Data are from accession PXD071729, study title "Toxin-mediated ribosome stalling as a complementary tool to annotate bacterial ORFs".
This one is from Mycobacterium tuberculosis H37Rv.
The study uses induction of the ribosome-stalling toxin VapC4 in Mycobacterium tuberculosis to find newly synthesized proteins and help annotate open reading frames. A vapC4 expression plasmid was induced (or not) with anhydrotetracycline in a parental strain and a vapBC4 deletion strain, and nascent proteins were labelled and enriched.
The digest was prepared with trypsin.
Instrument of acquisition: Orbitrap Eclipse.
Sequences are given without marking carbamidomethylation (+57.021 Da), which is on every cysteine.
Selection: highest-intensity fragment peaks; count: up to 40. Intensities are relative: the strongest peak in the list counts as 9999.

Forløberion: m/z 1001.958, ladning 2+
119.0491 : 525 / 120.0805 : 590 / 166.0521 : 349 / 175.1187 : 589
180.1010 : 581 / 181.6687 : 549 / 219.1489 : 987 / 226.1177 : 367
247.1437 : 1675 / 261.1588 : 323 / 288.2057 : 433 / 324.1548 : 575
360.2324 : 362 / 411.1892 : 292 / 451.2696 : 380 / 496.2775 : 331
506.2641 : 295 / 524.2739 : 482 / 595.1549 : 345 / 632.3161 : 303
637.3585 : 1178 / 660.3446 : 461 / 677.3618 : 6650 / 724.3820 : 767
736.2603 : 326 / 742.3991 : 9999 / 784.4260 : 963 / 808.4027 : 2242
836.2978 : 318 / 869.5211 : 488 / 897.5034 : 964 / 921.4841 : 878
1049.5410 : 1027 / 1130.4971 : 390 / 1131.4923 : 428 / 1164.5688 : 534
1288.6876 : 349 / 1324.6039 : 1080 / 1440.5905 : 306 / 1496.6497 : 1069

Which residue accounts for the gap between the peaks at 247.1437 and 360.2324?
Gap 113.0887: leucine or isoleucine (L/I), residue mass 113.0841.

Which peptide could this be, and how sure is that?
VFIM[+15.9949]GDCDQLMPEYLR
Reliability: secure

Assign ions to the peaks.
120.0805 immonium F | 175.1187 y1 | 219.1489 a2 | 247.1437 b2 | 261.1588 int(FI) | 288.2057 y2 | 360.2324 b3 | 451.2696 y3 | 677.3618 y5 | 808.4027 y6 | 921.4841 y7 | 1049.5410 y8 | 1164.5688 y9 | 1324.6039 y10 | 1496.6497 y12

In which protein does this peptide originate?
Chaperone protein HtpG (htpG, P9WMJ7), residues 321 to 336.